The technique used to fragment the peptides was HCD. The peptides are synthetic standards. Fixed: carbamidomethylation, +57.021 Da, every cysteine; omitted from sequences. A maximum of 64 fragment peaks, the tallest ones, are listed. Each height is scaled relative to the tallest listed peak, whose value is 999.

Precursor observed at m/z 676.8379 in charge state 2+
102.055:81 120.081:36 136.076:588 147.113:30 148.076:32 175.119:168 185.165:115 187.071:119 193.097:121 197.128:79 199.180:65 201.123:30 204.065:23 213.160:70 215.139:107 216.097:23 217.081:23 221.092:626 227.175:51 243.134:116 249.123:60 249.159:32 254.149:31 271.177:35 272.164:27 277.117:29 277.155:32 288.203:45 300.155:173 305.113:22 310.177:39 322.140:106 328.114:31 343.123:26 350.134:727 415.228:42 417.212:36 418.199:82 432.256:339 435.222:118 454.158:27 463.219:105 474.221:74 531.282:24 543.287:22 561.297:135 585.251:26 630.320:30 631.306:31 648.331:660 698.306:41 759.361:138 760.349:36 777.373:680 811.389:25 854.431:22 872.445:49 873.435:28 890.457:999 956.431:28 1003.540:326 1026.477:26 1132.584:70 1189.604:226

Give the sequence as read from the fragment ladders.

The precursor ion (m/z 676.8379, charge 2+) has a neutral mass of 1351.661 Da.

y ions in order from the C-terminus, measured from water plus a proton (19.018):
y1 175.119: +156.101 = R
y2 288.203: +113.084 = L/I
y4 432.256: +144.053 = tentatively G + S, order unknown
y5 561.297: +129.041 = E
y6 648.331: +87.034 = S
y7 777.373: +129.042 = E
y8 890.457: +113.084 = L/I
y9 1003.540: +113.083 = L/I
y10 1132.584: +129.044 = E
y11 1189.604: +57.020 = G
MH+ - last y ion: 163.06 = Y

For the b series, read from the N-terminus and start from a proton (1.007):
b2 221.092: +220.085 = tentatively G + Y, order unknown
b3 350.134: +129.042 = E
b4 463.219: +113.085 = L/I

Combined: YGELLESE<gap 144.053>LR. These steps give only the mass of each gap. Leu and Ile weigh the same, so both are written L.

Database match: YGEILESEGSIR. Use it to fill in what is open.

- GS: calculated 144.053, observed 144.053
Whole peptide: calculated 1351.662 Da, measured 1351.661.

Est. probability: 99%
Marked peaks: 102.055 imm. E; 136.076 imm. Y; 175.119 y1; 187.071 int(GE); 193.097 a2; 199.180 int(IL-CO); 201.123 int(SI); 215.139 int(EI-CO); 217.081 int(ES); 221.092 b2; 227.175 int(IL); 243.134 int(EI); 271.177 y2-NH3; 288.203 y2; 300.155 int(GEI); 322.140 a3; 350.134 b3; 415.228 y4-NH3; 432.256 y4; 435.222 a4; 463.219 b4; 543.287 y5-H2O; 561.297 y5; 630.320 y6-H2O; 631.306 y6-NH3; 648.331 y6; 759.361 y7-H2O; 760.349 y7-NH3; 777.373 y7; 872.445 y8-H2O; 873.435 y8-NH3; 890.457 y8; 1003.540 y9; 1132.584 y10; 1189.604 y11